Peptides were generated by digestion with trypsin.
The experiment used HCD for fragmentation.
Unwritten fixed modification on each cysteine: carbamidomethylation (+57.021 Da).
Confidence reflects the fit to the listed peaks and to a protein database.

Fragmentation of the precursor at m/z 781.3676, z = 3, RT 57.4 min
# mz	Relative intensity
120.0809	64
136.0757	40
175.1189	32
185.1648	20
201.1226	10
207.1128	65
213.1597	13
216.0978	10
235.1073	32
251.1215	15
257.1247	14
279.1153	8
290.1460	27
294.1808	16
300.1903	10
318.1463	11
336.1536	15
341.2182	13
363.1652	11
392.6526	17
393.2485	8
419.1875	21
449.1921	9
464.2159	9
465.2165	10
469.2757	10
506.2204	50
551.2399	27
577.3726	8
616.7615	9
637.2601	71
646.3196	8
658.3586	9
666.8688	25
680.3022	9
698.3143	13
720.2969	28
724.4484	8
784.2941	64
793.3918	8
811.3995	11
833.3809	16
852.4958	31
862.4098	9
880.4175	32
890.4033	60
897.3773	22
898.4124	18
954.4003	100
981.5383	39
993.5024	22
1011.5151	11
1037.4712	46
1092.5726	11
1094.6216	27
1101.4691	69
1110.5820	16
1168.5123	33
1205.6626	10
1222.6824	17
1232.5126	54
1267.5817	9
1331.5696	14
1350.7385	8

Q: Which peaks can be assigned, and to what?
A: y1 175.1189, y2 290.1460, y3 419.1875, y4 506.2204, y5 637.2601, y6 784.2941, y6++ 392.6526, y7 897.3773, y7++ 449.1921, y8 954.4003, y9 1101.4691, y10 1232.5126, y10++ 616.7615, y11 1331.5696, b2 235.1073, b3 336.1536, b5 551.2399, b6 698.3143, b7 811.3995, b9 1011.5151, b10 1110.5820, y6-CH4SO 720.2969, y7-CH4SO 833.3809, y8-CH4SO 890.4033, y9-CH4SO 1037.4712, y10-CH4SO 1168.5123, y11-CH4SO 1267.5817, b3-H2O 318.1463, b6-H2O 680.3022, b7-H2O 793.3918, b8-H2O 880.4175, b9-H2O 993.5024, b10-H2O 1092.5726, a2 207.1128, int. LV-CO 185.1648, int. IS 201.1226, int. LV 213.1597, int. SQ 216.0978, int. MF-CO 251.1215, int. MF 279.1153, int. SLV 300.1903, int. SQF 363.1652, int. TSQF 464.2159, int. FGLM[Oxidation] 465.2165, imm. F 120.0809, imm. Y 136.0757

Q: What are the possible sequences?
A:
1) AYTSQFISLVMFGLM[Oxidation]MSEDR (confident, 98%)

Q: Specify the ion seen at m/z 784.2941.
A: m/z 784.2941 is due to y6, that is, the last 6 residues (MMSEDR), charge 1+.

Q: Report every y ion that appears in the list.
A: y1, y2, y3, y4, y5, y6, y7, y8, y9, y10 and y11.

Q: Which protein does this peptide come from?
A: Glutamine--fructose-6-phosphate aminotransferase [isomerizing] 2 (GFPT2, O94808), residues 478 to 497.